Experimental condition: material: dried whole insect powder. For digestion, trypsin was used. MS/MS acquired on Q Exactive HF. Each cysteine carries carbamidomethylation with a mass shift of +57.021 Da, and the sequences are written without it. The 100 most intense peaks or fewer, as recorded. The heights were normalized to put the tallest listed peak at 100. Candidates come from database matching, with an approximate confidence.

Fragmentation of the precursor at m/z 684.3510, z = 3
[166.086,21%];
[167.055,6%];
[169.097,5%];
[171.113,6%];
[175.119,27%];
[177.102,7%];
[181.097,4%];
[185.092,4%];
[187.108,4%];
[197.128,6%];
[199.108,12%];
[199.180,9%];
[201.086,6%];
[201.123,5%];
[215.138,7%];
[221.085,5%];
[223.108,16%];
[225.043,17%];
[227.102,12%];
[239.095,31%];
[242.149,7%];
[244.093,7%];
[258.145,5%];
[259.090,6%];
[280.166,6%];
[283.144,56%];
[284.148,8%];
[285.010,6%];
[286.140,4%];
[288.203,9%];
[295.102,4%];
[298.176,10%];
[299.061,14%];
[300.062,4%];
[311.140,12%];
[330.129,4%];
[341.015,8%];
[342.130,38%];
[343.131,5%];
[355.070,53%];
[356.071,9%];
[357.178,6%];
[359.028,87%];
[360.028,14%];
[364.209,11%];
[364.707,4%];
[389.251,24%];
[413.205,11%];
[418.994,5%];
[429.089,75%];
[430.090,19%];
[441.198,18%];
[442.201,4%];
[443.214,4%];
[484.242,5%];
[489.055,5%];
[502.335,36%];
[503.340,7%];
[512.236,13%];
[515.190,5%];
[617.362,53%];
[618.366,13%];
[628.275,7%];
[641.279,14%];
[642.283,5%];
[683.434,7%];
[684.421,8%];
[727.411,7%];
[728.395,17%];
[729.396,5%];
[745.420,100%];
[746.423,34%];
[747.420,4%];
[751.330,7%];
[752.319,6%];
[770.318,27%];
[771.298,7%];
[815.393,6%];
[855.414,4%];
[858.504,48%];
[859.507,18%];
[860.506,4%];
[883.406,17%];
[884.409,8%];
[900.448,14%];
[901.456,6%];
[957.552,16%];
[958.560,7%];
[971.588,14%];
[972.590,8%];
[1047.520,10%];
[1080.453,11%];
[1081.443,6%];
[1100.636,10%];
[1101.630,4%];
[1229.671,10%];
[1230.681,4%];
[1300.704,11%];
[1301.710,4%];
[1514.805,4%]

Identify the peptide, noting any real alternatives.
1. FYPEDVAEELIQDITLR - secure

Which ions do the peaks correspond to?
175.119 y1; 283.144 a2; 284.148 a2 isotope; 286.140 int(DVA); 288.203 y2; 311.140 b2; 330.129 int(AEE); 342.130 int(PED); 343.131 int(PED) isotope; 357.178 int(IQD); 364.209 y6-H2O++; 364.707 y6-H2O++ isotope; 389.251 y3; 441.198 int(PEDV); 442.201 int(PEDV) isotope; 443.214 int(AEEL); 502.335 y4; 503.340 y4 isotope; 512.236 int(PEDVA); 617.362 y5; 618.366 y5 isotope; 641.279 int(PEDVAE); 642.283 int(PEDVAE) isotope; 727.411 y6-H2O; 728.395 y6-NH3; 729.396 y6-NH3 isotope; 745.420 y6; 746.423 y6 isotope; 747.420 y6 2nd isotope; 751.330 b6; 858.504 y7; 859.507 y7 isotope; 860.506 y7 2nd isotope; 971.588 y8; 972.590 y8 isotope; 1080.453 b9; 1100.636 y9; 1101.630 y9 isotope; 1229.671 y10; 1230.681 y10 isotope; 1300.704 y11; 1301.710 y11 isotope; 1514.805 y13

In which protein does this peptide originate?
FERM domain-containing protein (GEV33_008108, A0A8J6HJD9, Tenebrio molitor), residues 127 to 143.

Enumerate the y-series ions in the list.
y1, y2, y3, y4, y5, y6, y7, y8, y9, y10, y11 and y13.